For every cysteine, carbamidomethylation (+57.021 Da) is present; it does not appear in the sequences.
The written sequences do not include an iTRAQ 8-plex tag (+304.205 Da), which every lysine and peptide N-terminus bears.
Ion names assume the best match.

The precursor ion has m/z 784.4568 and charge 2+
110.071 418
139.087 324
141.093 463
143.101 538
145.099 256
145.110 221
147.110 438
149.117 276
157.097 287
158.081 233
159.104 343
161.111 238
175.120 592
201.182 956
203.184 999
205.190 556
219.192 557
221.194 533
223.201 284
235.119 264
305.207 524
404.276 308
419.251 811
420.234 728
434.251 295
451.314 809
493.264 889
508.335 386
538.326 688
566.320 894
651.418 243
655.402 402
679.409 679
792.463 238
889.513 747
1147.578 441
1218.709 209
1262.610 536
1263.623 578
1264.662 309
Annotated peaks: b2 at 566.320, b1 at 419.251, y1 at 451.314, y5 at 889.513, a2 at 538.326, b3 at 679.409, imm H at 110.071, y3 at 655.402, y2 at 508.335, y4 at 792.463
Candidates, best first:
#1 NFLPHFGK: 0.99
Modifications: only the fixed ones | Theoretical neutral mass: 1566.9132 Da | Precursor error: -9.0 ppm | Share of listed intensity explained: 31% | Cleavages seen: 7 of 7

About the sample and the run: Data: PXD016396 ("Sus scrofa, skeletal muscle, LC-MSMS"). Sample organism: Sus scrofa domesticus. Recorded for this sample: run type: fraction series; strain: Duroc x Landrace x Large White crossbred; material: longissimus dorsi skeletal muscle; multiplexed diets: control (1.31% lysine), lysine deficiency (0.83% lysine), lysine rescue, pooled reference; fraction: 10. The digestion used trypsin. Instrument: Orbitrap Fusion (fragmentation by HCD).